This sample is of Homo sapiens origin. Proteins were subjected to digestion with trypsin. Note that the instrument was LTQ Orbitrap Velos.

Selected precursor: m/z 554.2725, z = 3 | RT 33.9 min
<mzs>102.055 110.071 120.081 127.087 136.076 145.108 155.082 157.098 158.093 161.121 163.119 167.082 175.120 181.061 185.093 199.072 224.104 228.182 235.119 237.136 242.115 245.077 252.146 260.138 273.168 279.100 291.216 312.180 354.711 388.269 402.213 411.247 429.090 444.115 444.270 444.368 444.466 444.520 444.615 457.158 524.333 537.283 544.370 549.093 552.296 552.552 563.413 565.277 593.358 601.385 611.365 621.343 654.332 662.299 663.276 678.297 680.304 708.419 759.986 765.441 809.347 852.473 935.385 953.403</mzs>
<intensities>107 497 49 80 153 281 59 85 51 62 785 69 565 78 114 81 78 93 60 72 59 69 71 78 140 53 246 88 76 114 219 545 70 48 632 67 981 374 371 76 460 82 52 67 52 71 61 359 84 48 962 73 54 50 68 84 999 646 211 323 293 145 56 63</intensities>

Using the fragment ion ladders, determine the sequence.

With a charge of 3+, the precursor at m/z 554.2725 amounts to 1659.796 Da as a neutral molecule.

y ions, from the C-terminus, starting at water plus a proton (19.018):
y1 175.120: +156.102 = R
y2 312.180: +137.060 = H
y3 411.247: +99.067 = V
y4 524.333: +113.086 = L/I
y5 611.365: +87.032 = S
y6 708.419: +97.054 = P
y7 765.441: +57.022 = G
y8 852.473: +87.032 = S
How far from the last y ion to MH+? 808.33 = a gap (residues unknown)

Beginning at a proton (1.007), read the b ions from the N-terminus:
b1 273.168: +272.161 = Q with the terminal +144.10
b2 402.213: +129.045 = E
b3 565.277: +163.064 = Y
b4 680.304: +115.027 = D
b5 809.347: +129.043 = E
b7 953.403: +144.056 = a gap that could be G + S

The peptide in the match is (itraq4)-QEYDESGPSIVHR, at 1659.797 Da by calculation. The ladders do not distinguish L from I.

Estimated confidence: 0.99
Peak assignments: 102.055 immonium E | 110.071 immonium H | 127.087 internal-GP-28 | 136.076 immonium Y | 155.082 internal-GP | 157.098 internal-PS-28 | 158.093 y(1)-17 | 167.082 internal-PS-18 | 175.120 y(1) | 185.093 internal-PS | 224.104 internal-SGP-18 | 237.136 internal-VH | 242.115 internal-SGP | 245.077 internal-DE | 273.168 b(1) | 279.100 internal-YD | 312.180 y(2) | 354.711 y(6)^2+ | 402.213 b(2) | 411.247 y(3) | 524.333 y(4) | 537.283 a(3) | 565.277 b(3) | 593.358 y(5)-18 | 611.365 y(5) | 662.299 b(4)-18 | 663.276 b(4)-17 | 680.304 b(4) | 708.419 y(6) | 765.441 y(7) | 809.347 b(5) | 852.473 y(8) | 935.385 b(7)-18 | 953.403 b(7)